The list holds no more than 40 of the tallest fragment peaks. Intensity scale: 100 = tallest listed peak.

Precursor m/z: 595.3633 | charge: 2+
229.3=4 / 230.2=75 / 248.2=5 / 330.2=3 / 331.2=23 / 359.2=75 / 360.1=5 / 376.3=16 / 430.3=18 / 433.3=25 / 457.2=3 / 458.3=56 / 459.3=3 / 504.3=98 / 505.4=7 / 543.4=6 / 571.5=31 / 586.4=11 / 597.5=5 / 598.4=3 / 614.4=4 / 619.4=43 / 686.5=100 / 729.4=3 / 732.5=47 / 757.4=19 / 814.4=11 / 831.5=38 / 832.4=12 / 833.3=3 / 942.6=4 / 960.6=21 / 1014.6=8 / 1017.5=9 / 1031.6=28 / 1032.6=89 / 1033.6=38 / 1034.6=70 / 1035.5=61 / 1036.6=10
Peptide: [+229.1629]-EVLDAGK[+229.1629]
Confidence: 99%
Modifications: a TMT 6/10/11-plex tag on the N-terminus and a TMT 6/10/11-plex tag on K7 | Calculated monoisotopic mass: 1188.7120 Da | Bonds covered: 6 of 6 | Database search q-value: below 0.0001 | Stretches of unproven order: none
Annotation: 331.2 is a1, 359.2 is b1, 360.1 is b1 iso1, 376.3 is y1, 430.3 is a2, 433.3 is y2, 458.3 is b2, 459.3 is b2 iso1, 504.3 is y3, 505.4 is y3 iso1, 543.4 is a3, 571.5 is b3, 586.4 is prec-H2O^2, 619.4 is y4, 686.5 is b4, 729.4 is a5, 732.5 is y5, 757.4 is b5, 814.4 is b6, 831.5 is y6, 832.4 is y6 iso1

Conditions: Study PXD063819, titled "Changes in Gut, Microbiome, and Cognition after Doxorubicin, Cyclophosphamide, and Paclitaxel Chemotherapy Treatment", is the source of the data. The sample analysed here came from Mus musculus. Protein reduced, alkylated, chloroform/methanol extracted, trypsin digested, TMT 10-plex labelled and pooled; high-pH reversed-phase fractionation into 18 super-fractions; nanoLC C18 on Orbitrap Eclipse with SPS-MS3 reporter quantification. Protease: trypsin. Instrument for these spectra: Orbitrap Eclipse. MS2 resolution: low (0.5 m/z tolerance).